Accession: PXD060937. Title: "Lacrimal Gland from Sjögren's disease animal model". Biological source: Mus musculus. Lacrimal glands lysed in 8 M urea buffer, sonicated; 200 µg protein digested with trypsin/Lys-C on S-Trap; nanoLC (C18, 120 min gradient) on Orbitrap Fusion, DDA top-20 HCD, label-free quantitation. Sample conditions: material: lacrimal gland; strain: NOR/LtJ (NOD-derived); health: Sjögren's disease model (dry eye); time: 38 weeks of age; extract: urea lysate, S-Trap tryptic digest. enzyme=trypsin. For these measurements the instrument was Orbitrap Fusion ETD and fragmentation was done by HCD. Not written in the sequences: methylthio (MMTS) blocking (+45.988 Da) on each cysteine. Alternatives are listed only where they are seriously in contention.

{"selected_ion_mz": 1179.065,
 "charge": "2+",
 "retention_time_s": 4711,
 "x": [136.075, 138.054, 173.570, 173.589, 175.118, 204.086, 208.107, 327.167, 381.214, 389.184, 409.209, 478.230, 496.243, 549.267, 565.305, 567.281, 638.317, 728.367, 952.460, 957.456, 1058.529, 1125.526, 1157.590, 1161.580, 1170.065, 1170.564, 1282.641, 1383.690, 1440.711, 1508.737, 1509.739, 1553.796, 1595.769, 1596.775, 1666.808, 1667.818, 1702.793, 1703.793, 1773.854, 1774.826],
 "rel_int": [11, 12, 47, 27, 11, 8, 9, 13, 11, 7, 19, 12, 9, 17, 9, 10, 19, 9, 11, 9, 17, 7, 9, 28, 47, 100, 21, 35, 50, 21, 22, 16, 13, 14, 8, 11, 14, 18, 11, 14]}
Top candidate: QPSLSAACLGPEVTTQYGGLYR
Confidence: probable, 90%
Monoisotopic mass: 2356.1192 Da | Cleavages seen: 10 of 21 | Source protein: Acylamino-acid-releasing enzyme (Apeh, Q8R146) | Observed mass: 2356.115 Da | Residues whose order the peaks leave open: Q1-A6, P11-E12, T14-Q16, G18-Y21
What each peak is: 175.118 y1, 565.305 y5, 728.367 y6, 1058.529 y9, 1157.590 y10, 1383.690 y12, 1440.711 y13, 1553.796 y14, 1702.793 y15, 1773.854 y16, 957.456 y18-H2O²⁺, 208.107 b2-H2O, 409.209 b4-NH3, 496.243 b5-NH3, 567.281 b6-NH3, 638.317 b7-NH3, 1774.826 b17-H2O, 1170.065 prec-H2O²⁺, 1170.564 prec-NH3²⁺, 136.075 Imm-Y, 1703.793 y15 isotope